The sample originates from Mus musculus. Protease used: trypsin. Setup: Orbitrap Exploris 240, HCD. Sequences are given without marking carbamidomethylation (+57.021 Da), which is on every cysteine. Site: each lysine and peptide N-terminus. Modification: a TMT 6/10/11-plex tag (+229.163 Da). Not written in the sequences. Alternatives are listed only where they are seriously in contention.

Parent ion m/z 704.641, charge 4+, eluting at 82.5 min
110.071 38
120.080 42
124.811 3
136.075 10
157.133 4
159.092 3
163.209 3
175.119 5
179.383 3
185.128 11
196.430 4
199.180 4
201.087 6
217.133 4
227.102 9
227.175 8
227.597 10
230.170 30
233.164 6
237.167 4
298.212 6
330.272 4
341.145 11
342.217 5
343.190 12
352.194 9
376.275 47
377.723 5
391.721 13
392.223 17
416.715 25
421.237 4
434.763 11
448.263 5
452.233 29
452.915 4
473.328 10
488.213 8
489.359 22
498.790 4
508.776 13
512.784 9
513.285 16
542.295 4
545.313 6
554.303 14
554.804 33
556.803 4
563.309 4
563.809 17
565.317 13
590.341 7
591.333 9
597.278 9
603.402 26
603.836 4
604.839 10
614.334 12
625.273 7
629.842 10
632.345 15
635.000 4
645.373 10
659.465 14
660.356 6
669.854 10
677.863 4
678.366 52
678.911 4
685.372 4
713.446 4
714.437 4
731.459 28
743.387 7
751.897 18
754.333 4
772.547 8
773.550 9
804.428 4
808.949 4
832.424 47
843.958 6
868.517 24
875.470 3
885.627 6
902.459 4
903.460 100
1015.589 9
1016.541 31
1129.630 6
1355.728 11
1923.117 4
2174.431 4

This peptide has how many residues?
Peptide length = 21 residues.

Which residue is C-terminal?
Lysine [K].

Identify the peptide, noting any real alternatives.
DLSSAEAILALFPENFHQNLK - 0.99

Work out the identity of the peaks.
y1 at 376.275; y2 at 489.359; y3 at 603.402; y4 at 731.459; y5 at 868.517; y5²⁺ at 434.763; y6 at 1015.589; y7²⁺ at 565.317; y8²⁺ at 629.842; y9 at 1355.728; y9²⁺ at 678.366; y10²⁺ at 751.897; y12²⁺ at 843.958; b3 at 545.313; b4 at 632.345; b6 at 832.424; b7 at 903.460; b8 at 1016.541; b9 at 1129.630; y4-H2O at 713.446; y4-NH3 at 714.437; y7-NH3²⁺ at 556.803; y9-NH3²⁺ at 669.854; y10-NH3²⁺ at 743.387; b4-H2O at 614.334; b5-H2O at 685.372; a6 at 804.428; a7 at 875.470; internal AI-CO at 157.133; internal AI at 185.128; internal IL-CO at 199.180; internal AE at 201.087; internal PE at 227.102; internal IL at 227.175; internal AIL at 298.212; internal PEN at 341.145; internal FPEN at 488.213; internal PENFH at 625.273; immonium H at 110.071; immonium F at 120.080; whole tag at 230.170

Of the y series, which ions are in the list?
y1, y2, y3, y4, y5, y6, y7, y8, y9, y10 and y12.

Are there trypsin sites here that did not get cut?
No.